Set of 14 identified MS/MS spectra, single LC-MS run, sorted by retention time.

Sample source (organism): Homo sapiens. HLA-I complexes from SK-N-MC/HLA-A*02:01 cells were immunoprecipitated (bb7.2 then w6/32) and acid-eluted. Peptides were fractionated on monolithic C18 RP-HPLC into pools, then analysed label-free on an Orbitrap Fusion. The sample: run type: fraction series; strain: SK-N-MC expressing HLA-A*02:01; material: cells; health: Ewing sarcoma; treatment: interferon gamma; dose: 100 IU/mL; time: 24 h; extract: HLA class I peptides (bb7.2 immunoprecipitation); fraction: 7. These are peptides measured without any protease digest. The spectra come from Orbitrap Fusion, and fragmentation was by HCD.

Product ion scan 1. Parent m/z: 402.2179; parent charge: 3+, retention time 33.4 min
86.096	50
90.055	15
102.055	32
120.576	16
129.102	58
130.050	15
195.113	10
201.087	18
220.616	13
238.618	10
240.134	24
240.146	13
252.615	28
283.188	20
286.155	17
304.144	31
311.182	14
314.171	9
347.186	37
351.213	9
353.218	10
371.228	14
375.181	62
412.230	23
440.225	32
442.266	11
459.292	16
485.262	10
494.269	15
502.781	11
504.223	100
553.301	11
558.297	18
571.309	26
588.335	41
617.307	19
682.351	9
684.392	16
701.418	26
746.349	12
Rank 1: RM[Oxidation]AELEKLQA (confident, 99%)
Assignments:
| m/z | ion |
|---|---|
| 90.055 | y1 |
| 459.292 | y4 |
| 588.335 | y5 |
| 701.418 | y6 |
| 351.213 | y6(2+) |
| 304.144 | b2 |
| 375.181 | b3 |
| 504.223 | b4 |
| 252.615 | b4(2+) |
| 617.307 | b5 |
| 746.349 | b6 |
| 494.269 | b8(2+) |
| 558.297 | b9(2+) |
| 201.087 | y2-17 |
| 314.171 | y3-17 |
| 442.266 | y4-17 |
| 571.309 | y5-17 |
| 286.155 | y5-17(2+) |
| 684.392 | y6-17 |
| 240.146 | b2-64 |
| 311.182 | b3-64 |
| 440.225 | b4-64 |
| 682.351 | b6-64 |
| 485.262 | b8-18(2+) |
| 347.186 | a3 |
| 353.218 | int(LEK-18) |
| 371.228 | int(LEK) |
| 86.096 | imm(L/I) |
| 102.055 | imm(E) |

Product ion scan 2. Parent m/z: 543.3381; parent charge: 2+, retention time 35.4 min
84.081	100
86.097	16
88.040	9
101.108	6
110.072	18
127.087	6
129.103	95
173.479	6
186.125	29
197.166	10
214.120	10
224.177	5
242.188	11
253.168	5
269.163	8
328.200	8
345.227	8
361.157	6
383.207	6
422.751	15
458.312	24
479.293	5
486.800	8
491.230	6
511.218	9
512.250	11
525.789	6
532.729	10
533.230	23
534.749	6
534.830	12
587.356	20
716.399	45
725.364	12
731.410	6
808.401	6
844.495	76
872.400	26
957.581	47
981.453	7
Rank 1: KLKEEIRGL (confident, 99%)
Assignments:
| m/z | ion |
|---|---|
| 345.227 | y3 |
| 458.312 | y4 |
| 587.356 | y5 |
| 716.399 | y6 |
| 844.495 | y7 |
| 422.751 | y7(2+) |
| 957.581 | y8 |
| 479.293 | y8(2+) |
| 242.188 | b2 |
| 328.200 | y3-17 |
| 224.177 | b2-18 |
| 101.108 | a1 |
| 534.830 | prec-17(2+) |
| 84.081 | imm(K-17) |
| 86.097 | imm(L/I) |

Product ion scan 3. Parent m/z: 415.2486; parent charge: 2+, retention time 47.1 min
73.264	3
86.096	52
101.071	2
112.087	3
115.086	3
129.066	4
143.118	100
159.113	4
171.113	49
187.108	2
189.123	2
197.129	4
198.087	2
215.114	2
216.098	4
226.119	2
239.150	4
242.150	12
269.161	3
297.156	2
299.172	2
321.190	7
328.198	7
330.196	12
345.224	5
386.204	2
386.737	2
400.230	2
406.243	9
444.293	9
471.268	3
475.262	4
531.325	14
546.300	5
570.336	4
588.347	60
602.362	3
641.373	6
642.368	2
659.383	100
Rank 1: GLAGSVRGL (confident, 99%)
Assignments:
| m/z | ion |
|---|---|
| 189.123 | y2 |
| 345.224 | y3 |
| 444.293 | y4 |
| 531.325 | y5 |
| 588.347 | y6 |
| 659.383 | y7 |
| 330.196 | y7(2+) |
| 386.737 | y8(2+) |
| 171.113 | b2 |
| 242.150 | b3 |
| 299.172 | b4 |
| 386.204 | b5 |
| 641.373 | b7 |
| 321.190 | b7(2+) |
| 328.198 | y3-17 |
| 570.336 | y6-18 |
| 143.118 | a2 |
| 406.243 | prec-18(2+) |
| 101.071 | int(AG-28) |
| 129.066 | int(AG) |
| 159.113 | int(SV-28) |
| 187.108 | int(SV) |
| 198.087 | int(AGS-18) |
| 216.098 | int(AGS) |
| 400.230 | int(GSVR) |
| 86.096 | imm(L/I) |
| 112.087 | imm(R-17) |

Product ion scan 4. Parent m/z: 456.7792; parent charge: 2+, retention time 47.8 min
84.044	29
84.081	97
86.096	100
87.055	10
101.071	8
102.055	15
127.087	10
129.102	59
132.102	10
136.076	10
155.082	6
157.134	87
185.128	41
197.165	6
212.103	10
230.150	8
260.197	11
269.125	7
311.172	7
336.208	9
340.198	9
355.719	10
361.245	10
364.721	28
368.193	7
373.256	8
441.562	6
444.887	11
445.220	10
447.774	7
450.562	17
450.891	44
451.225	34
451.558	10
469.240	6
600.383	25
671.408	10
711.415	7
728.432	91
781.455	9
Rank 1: ALGPNVTKI (confident, 99%)
Assignments:
| m/z | ion |
|---|---|
| 132.102 | y1 |
| 260.197 | y2 |
| 361.245 | y3 |
| 671.408 | y6 |
| 336.208 | y6(2+) |
| 728.432 | y7 |
| 364.721 | y7(2+) |
| 185.128 | b2 |
| 781.455 | b8 |
| 157.134 | a2 |
| 447.774 | prec-18(2+) |
| 127.087 | int(GP-28) |
| 155.082 | int(GP) |
| 212.103 | int(PN) |
| 230.150 | int(TK) |
| 269.125 | int(GPN) |
| 311.172 | int(PNV) |
| 368.193 | int(GPNV) |
| 84.081 | imm(K-17) |
| 86.096 | imm(L/I) |
| 87.055 | imm(N) |

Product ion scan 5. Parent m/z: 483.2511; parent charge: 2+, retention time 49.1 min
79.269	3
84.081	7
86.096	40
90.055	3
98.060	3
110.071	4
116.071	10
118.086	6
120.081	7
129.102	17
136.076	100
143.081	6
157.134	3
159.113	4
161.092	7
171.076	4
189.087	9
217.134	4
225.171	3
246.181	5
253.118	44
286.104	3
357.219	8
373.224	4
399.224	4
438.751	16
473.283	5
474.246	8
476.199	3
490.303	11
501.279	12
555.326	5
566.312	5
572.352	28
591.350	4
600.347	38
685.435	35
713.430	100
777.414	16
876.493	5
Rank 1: STDATPFKV (fairly confident, 90%)
Assignments:
| m/z | ion |
|---|---|
| 118.086 | y1 |
| 246.181 | y2 |
| 490.303 | y4 |
| 591.350 | y5 |
| 777.414 | y7 |
| 189.087 | b2 |
| 476.199 | b5 |
| 171.076 | b2-18 |
| 286.104 | b3-18 |
| 161.092 | a2 |
| 474.246 | prec-18(2+) |
| 84.081 | imm(K-17) |
| 120.081 | imm(F) |

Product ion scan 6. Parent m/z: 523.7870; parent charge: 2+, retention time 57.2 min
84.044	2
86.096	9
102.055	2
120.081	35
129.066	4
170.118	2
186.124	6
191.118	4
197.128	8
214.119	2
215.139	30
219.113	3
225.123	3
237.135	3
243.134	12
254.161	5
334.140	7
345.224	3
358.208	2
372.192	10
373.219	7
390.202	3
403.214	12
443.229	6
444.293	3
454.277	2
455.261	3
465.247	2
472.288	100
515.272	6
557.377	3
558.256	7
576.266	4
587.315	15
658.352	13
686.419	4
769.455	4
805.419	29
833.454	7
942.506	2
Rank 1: NVM[Oxidation]ELVRAV (fairly confident, 90%)
Assignments:
| m/z | ion |
|---|---|
| 345.224 | y3 |
| 444.293 | y4 |
| 557.377 | y5 |
| 686.419 | y6 |
| 833.454 | y7 |
| 214.119 | b2 |
| 465.247 | b8(2+) |
| 769.455 | y7-64 |
| 186.124 | a2 |
| 515.272 | prec-17(2+) |
| 84.044 | imm(E-18) |
| 86.096 | imm(L/I) |
| 102.055 | imm(E) |
Looks chimeric with: EIFADPRTV (2+), giving b2 243.134, b3 390.202, y4 472.288, b5 576.266, y5 587.315, y6 658.352, y7 805.419

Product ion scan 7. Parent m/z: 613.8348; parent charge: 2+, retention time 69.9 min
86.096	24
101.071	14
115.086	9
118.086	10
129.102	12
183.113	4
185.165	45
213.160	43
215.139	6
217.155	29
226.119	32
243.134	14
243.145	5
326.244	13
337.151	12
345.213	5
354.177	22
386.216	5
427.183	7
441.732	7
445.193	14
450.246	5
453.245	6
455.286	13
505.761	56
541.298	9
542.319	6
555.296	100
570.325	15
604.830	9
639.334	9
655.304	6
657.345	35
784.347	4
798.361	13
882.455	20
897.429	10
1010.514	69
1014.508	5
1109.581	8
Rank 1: VILESDPQQVV (confident, 99%)
Assignments:
| m/z | ion |
|---|---|
| 118.086 | y1 |
| 217.155 | y2 |
| 345.213 | y3 |
| 570.325 | y5 |
| 1014.508 | y9 |
| 213.160 | b2 |
| 326.244 | b3 |
| 455.286 | b4 |
| 542.319 | b5 |
| 657.345 | b6 |
| 882.455 | b8 |
| 1010.514 | b9 |
| 1109.581 | b10 |
| 639.334 | b6-18 |
| 185.165 | a2 |
| 604.830 | prec-18(2+) |
| 215.139 | int(LE-28) |
| 226.119 | int(PQ) |
| 243.134 | int(LE) |
| 354.177 | int(PQQ) |
| 445.193 | int(LESD) |
| 453.245 | int(PQQV) |
| 86.096 | imm(L/I) |
| 101.071 | imm(Q) |

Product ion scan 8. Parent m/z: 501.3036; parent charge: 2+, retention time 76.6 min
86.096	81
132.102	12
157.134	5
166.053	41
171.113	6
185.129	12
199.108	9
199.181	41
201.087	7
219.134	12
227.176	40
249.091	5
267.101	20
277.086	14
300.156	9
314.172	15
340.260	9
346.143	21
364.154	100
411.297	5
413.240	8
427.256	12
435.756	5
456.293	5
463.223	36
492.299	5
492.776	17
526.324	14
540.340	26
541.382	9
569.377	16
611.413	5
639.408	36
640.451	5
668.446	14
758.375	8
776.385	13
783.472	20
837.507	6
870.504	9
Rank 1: RLVSIVDSL (confident, 99%)
Assignments:
| m/z | ion |
|---|---|
| 132.102 | y1 |
| 219.134 | y2 |
| 456.293 | b4 |
| 569.377 | b5 |
| 668.446 | b6 |
| 783.472 | b7 |
| 870.504 | b8 |
| 435.756 | b8(2+) |
| 541.382 | a5 |
| 640.451 | a6 |
| 492.299 | prec-18(2+) |
| 86.096 | imm(L/I) |
Looks chimeric with: ILLAEVPTM[Oxidation] (2+), giving y1 166.053, b2 227.176, y2 267.101, b3 340.260, y3 364.154, b4 411.297, y4 463.223, b5 540.340, b6 639.408, y7 776.385, b8 837.507

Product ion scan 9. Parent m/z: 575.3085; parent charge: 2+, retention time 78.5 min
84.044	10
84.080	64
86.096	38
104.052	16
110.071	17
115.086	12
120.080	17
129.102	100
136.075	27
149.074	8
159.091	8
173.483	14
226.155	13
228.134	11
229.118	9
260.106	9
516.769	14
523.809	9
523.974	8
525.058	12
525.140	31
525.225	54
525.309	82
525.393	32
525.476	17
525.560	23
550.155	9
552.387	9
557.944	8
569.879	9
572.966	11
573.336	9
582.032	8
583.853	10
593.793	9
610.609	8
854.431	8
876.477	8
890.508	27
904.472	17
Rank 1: MQLDRFIQV (fairly confident, 90%)
Assignments:
| m/z | ion |
|---|---|
| 890.508 | y7 |
| 260.106 | b2 |
| 904.472 | b7 |
| 516.769 | b8(2+) |
| 228.134 | y2-18 |
| 229.118 | y2-17 |
| 876.477 | a7 |
| 84.044 | imm(Q-17) |
| 86.096 | imm(L/I) |
| 104.052 | imm(M) |
| 120.080 | imm(F) |

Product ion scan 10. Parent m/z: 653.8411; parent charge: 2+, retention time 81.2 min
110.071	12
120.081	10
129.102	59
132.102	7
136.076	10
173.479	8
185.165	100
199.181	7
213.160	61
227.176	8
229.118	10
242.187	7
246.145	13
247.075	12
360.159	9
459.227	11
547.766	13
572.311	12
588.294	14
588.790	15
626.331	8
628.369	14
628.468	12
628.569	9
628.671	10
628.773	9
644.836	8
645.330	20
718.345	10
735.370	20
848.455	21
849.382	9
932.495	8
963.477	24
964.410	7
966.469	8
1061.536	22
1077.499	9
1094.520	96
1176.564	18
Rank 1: VIMDLKTMENL (confident, 99%)
Assignments:
| m/z | ion |
|---|---|
| 132.102 | y1 |
| 246.145 | y2 |
| 735.370 | y6 |
| 848.455 | y7 |
| 963.477 | y8 |
| 1094.520 | y9 |
| 547.766 | y9(2+) |
| 213.160 | b2 |
| 459.227 | b4 |
| 572.311 | b5 |
| 932.495 | b8 |
| 1061.536 | b9 |
| 588.294 | b10(2+) |
| 229.118 | y2-17 |
| 718.345 | y6-17 |
| 1077.499 | y9-17 |
| 185.165 | a2 |
| 644.836 | prec-18(2+) |
| 645.330 | prec-17(2+) |
| 242.187 | int(LK) |
| 247.075 | int(MD) |
| 360.159 | int(IMD) |

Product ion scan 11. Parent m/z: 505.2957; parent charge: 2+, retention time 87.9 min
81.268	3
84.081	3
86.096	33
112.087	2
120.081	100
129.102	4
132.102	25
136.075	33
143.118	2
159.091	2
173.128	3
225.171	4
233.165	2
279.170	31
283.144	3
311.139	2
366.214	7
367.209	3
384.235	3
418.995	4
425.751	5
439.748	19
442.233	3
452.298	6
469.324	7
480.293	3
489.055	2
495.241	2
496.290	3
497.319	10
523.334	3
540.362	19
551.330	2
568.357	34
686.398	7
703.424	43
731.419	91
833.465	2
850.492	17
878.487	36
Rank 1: RLGGIAYFL (confident, 99%)
Assignments:
| m/z | ion |
|---|---|
| 132.102 | y1 |
| 279.170 | y2 |
| 442.233 | y3 |
| 384.235 | b4 |
| 497.319 | b5 |
| 568.357 | b6 |
| 731.419 | b7 |
| 366.214 | b7(2+) |
| 878.487 | b8 |
| 439.748 | b8(2+) |
| 367.209 | b4-17 |
| 480.293 | b5-17 |
| 551.330 | b6-17 |
| 469.324 | a5 |
| 540.362 | a6 |
| 703.424 | a7 |
| 850.492 | a8 |
| 496.290 | prec-18(2+) |
| 283.144 | int(YF-28) |
| 311.139 | int(YF) |
| 86.096 | imm(L/I) |
| 112.087 | imm(R-17) |
| 120.081 | imm(F) |
| 136.075 | imm(Y) |

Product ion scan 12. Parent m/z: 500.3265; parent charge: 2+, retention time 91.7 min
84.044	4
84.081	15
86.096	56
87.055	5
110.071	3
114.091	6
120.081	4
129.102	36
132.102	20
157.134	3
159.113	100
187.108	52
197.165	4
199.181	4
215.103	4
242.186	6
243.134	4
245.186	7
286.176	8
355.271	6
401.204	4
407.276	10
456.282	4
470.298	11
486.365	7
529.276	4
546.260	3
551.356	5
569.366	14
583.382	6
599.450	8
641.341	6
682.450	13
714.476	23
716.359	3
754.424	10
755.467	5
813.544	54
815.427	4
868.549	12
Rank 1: SVVDIKLLL (confident, 99%)
Assignments:
| m/z | ion |
|---|---|
| 132.102 | y1 |
| 245.186 | y2 |
| 486.365 | y4 |
| 599.450 | y5 |
| 714.476 | y6 |
| 813.544 | y7 |
| 407.276 | y7(2+) |
| 187.108 | b2 |
| 286.176 | b3 |
| 401.204 | b4 |
| 755.467 | b7 |
| 868.549 | b8 |
| 114.091 | y1-18 |
| 159.113 | a2 |
| 215.103 | int(VD) |
| 242.186 | int(IK) |
| 355.271 | int(IKL) |
| 456.282 | int(VDIK) |
| 470.298 | int(DIKL) |
| 84.081 | imm(K-17) |
| 86.096 | imm(L/I) |

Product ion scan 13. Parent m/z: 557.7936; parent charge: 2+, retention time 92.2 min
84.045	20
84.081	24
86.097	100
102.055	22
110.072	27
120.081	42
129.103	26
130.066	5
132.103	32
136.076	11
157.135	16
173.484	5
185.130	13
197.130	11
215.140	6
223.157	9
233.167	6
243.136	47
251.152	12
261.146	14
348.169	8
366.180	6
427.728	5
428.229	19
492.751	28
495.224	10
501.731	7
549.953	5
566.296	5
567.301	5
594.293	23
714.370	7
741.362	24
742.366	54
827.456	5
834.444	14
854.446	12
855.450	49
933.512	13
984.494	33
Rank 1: HLDEVFLEL (confident, 99%)
Assignments:
| m/z | ion |
|---|---|
| 132.103 | y1 |
| 261.146 | y2 |
| 251.152 | b2 |
| 366.180 | b3 |
| 495.224 | b4 |
| 594.293 | b5 |
| 741.362 | b6 |
| 854.446 | b7 |
| 427.728 | b7(2+) |
| 243.136 | y2-18 |
| 348.169 | b3-18 |
| 223.157 | a2 |
| 566.296 | a5 |
| 84.045 | imm(E-18) |
| 86.097 | imm(L/I) |
| 102.055 | imm(E) |
| 110.072 | imm(H) |
| 120.081 | imm(F) |

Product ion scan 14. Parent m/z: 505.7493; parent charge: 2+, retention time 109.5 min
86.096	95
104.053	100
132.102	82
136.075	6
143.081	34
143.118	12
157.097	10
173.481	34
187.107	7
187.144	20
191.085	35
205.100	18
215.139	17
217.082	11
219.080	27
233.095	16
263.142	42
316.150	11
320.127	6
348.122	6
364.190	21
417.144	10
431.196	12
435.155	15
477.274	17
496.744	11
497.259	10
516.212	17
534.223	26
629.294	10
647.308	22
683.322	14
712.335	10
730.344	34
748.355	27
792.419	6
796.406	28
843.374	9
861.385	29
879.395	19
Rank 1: SMTDVLTML (confident, 99%)
Assignments:
| m/z | ion |
|---|---|
| 132.102 | y1 |
| 263.142 | y2 |
| 364.190 | y3 |
| 477.274 | y4 |
| 792.419 | y7 |
| 219.080 | b2 |
| 320.127 | b3 |
| 435.155 | b4 |
| 534.223 | b5 |
| 647.308 | b6 |
| 748.355 | b7 |
| 879.395 | b8 |
| 417.144 | b4-18 |
| 516.212 | b5-18 |
| 629.294 | b6-18 |
| 730.344 | b7-18 |
| 861.385 | b8-18 |
| 191.085 | a2 |
| 496.744 | prec-18(2+) |
| 187.144 | int(LT-28) |
| 205.100 | int(MT-28) |
| 215.139 | int(LT) |
| 217.082 | int(TD) |
| 233.095 | int(MT) |
| 316.150 | int(TDV) |
| 348.122 | int(MTD) |
| 86.096 | imm(L/I) |
| 104.053 | imm(M) |